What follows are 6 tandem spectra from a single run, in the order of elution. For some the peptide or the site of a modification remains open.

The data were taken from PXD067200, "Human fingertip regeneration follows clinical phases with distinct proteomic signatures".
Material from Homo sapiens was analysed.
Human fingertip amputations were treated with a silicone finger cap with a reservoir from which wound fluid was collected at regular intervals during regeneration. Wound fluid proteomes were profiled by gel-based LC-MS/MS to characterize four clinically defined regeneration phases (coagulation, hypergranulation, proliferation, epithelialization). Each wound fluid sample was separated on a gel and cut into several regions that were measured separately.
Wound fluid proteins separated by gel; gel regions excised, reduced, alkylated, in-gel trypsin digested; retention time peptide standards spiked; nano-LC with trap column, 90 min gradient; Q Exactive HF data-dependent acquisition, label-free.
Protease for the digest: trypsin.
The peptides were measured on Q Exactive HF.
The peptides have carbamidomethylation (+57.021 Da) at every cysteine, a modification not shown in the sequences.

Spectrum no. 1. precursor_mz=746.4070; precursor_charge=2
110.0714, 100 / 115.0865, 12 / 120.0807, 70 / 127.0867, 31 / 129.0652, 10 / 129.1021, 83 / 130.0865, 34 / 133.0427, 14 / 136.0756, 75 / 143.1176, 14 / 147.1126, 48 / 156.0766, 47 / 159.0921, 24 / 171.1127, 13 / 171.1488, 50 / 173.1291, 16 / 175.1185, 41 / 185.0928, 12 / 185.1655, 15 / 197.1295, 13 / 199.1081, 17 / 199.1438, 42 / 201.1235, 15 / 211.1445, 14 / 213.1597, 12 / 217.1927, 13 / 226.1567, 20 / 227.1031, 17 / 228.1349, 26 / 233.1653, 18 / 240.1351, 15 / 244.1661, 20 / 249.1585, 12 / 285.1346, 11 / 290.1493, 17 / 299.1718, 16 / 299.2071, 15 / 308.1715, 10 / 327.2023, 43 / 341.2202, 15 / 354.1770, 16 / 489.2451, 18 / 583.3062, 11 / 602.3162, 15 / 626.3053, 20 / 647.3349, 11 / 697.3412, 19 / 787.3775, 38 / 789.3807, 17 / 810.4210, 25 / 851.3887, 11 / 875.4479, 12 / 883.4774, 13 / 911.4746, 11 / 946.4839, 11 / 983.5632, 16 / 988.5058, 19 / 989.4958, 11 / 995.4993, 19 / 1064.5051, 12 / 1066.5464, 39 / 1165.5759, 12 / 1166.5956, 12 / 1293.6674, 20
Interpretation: VVAGVANALAHK[+42.0106]YH
Probability correct: 90%
Peak labels: {"imm H": 110.0714, "imm Y": 136.0756, "imm K(ac)": 143.1176, "y1": 156.0766, "a2": 171.1488, "b2": 199.1438, "VAG internal": 228.1349, "NAL internal": 299.1718, "a4": 299.2071, "b4": 327.2023, "y3": 489.2451, "y10 2+": 583.3062, "y4": 626.3053, "y12 2+": 647.3349, "y5": 697.3412, "y6": 810.4210, "y8": 995.4993, "y9": 1066.5464, "y12": 1293.6674}

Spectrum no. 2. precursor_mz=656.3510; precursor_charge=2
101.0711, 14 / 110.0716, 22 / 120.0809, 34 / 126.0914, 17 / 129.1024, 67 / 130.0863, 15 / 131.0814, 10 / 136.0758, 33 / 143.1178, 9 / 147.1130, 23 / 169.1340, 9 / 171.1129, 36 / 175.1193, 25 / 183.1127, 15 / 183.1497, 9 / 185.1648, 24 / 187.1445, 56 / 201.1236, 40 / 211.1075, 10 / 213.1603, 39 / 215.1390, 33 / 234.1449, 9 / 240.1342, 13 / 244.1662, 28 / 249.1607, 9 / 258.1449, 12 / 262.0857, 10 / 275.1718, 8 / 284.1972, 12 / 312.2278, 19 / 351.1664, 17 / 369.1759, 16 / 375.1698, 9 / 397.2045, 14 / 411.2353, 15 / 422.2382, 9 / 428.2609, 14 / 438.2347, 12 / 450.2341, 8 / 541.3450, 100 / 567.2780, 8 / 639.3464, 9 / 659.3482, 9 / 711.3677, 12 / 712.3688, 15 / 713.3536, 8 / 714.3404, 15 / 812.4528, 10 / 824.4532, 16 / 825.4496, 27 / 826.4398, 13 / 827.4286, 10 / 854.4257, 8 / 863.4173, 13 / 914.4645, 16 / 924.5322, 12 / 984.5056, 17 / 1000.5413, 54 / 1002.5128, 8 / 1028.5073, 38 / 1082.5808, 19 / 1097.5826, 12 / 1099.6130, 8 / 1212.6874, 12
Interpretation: LK[+42.0106]NSLFEYQK
Probability correct: 65%
Not ruled out: [+42.0106]-LKNSLFEYQK, probability 25%
Peak labels for the first candidate: {"imm Q": 101.0711, "imm F": 120.0809, "imm K(ac)-NH3": 126.0914, "y1-H2O": 129.1024, "y1-NH3": 130.0863, "imm Y": 136.0758, "imm K(ac)": 143.1178, "y1": 147.1130, "y2-NH3": 258.1449, "y2": 275.1718, "b2": 284.1972, "y3": 438.2347, "y4": 567.2780, "y5": 714.3404, "y6": 827.4286, "y7": 914.4645, "y8": 1028.5073}

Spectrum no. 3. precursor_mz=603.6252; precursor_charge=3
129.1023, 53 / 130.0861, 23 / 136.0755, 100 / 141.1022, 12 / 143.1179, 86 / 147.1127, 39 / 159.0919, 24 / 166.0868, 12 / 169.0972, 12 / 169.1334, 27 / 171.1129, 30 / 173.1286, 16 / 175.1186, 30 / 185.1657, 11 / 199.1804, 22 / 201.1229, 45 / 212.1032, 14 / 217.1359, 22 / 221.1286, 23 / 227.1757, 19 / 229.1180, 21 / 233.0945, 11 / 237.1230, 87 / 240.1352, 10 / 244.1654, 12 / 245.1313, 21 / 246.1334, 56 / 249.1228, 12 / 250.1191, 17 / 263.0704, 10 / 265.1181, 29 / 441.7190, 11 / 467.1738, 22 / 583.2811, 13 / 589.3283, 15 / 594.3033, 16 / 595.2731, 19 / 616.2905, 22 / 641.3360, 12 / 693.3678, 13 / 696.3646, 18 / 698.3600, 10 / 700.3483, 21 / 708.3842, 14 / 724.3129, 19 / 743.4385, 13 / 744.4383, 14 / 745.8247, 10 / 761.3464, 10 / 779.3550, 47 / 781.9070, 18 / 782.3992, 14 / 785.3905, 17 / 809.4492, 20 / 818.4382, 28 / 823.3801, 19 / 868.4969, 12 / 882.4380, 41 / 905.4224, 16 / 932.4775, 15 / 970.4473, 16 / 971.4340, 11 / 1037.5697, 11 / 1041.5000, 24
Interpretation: KDDVTGYFPSM[+15.9949]YLQK via the M+1 peak
Probability correct: 90%
Peak labels: {"y1-H2O": 129.1023, "y1-NH3": 130.0861, "imm Y": 136.0755, "y1": 147.1127, "y7 2+": 441.7190, "b6": 616.2905, "y5": 698.3600, "b7-H2O": 761.3464, "b7": 779.3550, "y6": 785.3905, "y7-CH4SO": 818.4382, "y7": 882.4380}

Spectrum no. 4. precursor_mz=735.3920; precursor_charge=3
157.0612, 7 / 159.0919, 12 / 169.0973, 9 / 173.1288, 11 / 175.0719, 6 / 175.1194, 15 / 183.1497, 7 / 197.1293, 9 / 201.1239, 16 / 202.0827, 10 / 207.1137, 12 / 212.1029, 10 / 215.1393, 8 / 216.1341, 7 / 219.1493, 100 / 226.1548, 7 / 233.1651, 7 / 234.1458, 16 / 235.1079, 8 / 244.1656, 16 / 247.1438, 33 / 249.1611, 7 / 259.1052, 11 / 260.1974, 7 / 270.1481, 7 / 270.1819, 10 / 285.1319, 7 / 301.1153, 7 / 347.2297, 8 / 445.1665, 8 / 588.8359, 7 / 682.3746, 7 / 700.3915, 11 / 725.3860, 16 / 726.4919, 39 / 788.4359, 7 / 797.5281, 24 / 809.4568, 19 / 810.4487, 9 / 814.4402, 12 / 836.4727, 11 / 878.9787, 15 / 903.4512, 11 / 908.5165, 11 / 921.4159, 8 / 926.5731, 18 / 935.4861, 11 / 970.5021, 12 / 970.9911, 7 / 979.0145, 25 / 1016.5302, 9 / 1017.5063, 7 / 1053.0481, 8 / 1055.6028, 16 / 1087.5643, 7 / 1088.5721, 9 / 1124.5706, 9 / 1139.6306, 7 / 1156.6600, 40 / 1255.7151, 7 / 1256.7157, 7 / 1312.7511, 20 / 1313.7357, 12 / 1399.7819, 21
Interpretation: no reliable match

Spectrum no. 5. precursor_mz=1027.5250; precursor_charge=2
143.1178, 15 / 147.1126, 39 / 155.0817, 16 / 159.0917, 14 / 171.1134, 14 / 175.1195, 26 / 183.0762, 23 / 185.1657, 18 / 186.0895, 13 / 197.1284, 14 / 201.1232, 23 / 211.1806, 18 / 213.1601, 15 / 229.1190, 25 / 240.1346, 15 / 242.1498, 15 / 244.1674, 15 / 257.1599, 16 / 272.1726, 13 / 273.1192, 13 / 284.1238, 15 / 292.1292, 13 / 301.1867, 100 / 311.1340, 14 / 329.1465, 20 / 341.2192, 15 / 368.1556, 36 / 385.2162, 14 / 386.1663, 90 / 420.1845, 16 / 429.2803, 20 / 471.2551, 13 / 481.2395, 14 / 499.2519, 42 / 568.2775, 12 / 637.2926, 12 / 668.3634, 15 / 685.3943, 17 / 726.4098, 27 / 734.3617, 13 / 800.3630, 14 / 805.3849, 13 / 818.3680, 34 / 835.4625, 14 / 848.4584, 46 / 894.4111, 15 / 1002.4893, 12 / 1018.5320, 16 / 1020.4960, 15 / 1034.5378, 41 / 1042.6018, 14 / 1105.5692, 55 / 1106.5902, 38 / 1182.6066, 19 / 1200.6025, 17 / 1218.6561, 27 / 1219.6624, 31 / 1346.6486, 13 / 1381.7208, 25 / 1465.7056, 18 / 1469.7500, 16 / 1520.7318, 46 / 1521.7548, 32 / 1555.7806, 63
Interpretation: [+42.0106]-ASQGISSYLAWYQQKPGK
Probability correct: 80%
Peak labels: {"GI-CO internal": 143.1178, "y1": 147.1126, "PG internal": 155.0817, "imm W": 159.0917, "GI internal": 171.1134, "b2-H2O": 183.0762, "IS internal": 201.1232, "QK internal": 257.1599, "SQG internal": 273.1192, "YQ internal": 292.1292, "y3": 301.1867, "b3-H2O": 311.1340, "b3": 329.1465, "b4-H2O": 368.1556, "QQK internal": 385.2162, "b4": 386.1663, "YQQ internal": 420.1845, "y4": 429.2803, "a5": 471.2551, "b5-H2O": 481.2395, "b5": 499.2519, "b6-H2O": 568.2775, "y6-NH3": 668.3634, "y6": 685.3943, "b8-H2O": 818.3680, "y7": 848.4584, "b10-H2O": 1002.4893, "b10": 1020.4960, "y8": 1034.5378, "y9": 1105.5692, "y10": 1218.6561, "y10 M+1": 1219.6624, "y11": 1381.7208, "y13": 1555.7806}

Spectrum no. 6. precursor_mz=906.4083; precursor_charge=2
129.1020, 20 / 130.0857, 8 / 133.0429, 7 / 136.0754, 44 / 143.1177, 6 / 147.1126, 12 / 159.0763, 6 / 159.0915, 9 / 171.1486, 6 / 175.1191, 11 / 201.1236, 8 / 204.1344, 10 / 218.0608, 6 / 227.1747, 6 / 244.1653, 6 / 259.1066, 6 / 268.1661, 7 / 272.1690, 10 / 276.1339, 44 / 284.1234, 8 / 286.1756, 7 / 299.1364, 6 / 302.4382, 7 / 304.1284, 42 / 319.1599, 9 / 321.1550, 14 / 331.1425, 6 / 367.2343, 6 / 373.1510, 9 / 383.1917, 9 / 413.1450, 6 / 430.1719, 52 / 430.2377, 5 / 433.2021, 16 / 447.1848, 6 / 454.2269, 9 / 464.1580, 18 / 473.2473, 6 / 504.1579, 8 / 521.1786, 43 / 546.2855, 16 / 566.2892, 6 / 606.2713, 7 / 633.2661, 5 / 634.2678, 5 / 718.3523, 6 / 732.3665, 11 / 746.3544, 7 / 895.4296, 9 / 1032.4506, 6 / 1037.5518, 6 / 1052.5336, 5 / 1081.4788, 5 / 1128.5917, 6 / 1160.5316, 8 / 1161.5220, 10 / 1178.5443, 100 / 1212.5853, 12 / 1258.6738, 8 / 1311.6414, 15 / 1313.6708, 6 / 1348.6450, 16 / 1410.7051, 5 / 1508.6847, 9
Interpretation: [+26.0157]-NYCGLPGEYWLGNDK
Probability correct: 85%
Peak labels: {"y1-H2O": 129.1020, "y1-NH3": 130.0857, "imm C(cam)": 133.0429, "imm Y": 136.0754, "y1": 147.1126, "imm W": 159.0915, "CG internal": 218.0608, "GLP internal": 268.1661, "a2": 276.1339, "PGE internal": 284.1234, "b2": 304.1284, "CGL internal": 331.1425, "y4": 433.2021, "PGEY internal": 447.1848, "b3": 464.1580, "b4-NH3": 504.1579, "b4": 521.1786, "y5": 546.2855, "a5": 606.2713, "PGEYW internal": 633.2661, "b5": 634.2678, "y6": 732.3665, "y7": 895.4296, "y9": 1081.4788, "y10-H2O": 1160.5316, "y10-NH3": 1161.5220, "y10": 1178.5443, "y12": 1348.6450, "y13": 1508.6847}